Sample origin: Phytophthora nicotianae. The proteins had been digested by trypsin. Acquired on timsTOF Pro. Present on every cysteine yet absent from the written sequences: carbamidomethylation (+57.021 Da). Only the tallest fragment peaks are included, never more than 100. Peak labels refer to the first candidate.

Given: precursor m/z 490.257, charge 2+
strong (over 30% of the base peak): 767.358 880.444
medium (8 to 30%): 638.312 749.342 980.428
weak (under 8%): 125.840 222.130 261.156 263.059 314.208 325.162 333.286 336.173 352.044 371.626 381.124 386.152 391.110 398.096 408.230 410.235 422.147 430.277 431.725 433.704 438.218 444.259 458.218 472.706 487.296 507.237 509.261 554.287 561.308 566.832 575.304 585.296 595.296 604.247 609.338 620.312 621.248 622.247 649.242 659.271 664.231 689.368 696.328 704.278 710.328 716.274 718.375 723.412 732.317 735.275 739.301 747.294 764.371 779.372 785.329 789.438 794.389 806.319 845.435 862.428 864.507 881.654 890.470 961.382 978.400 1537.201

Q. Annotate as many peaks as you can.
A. 261.156: y2, 314.208: a3, 408.230: y3, 431.725: y7-H2O^2, 554.287: b5-H2O, 620.312: y5-H2O, 638.312: y5, 749.342: y6-H2O, 767.358: y6, 862.428: y7-H2O, 880.444: y7

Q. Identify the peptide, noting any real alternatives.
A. VIEETFNK
Estimated probability: 95%

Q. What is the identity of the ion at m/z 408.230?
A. m/z 408.230 represents y3, namely the last 3 residues (FNK), charge 1+.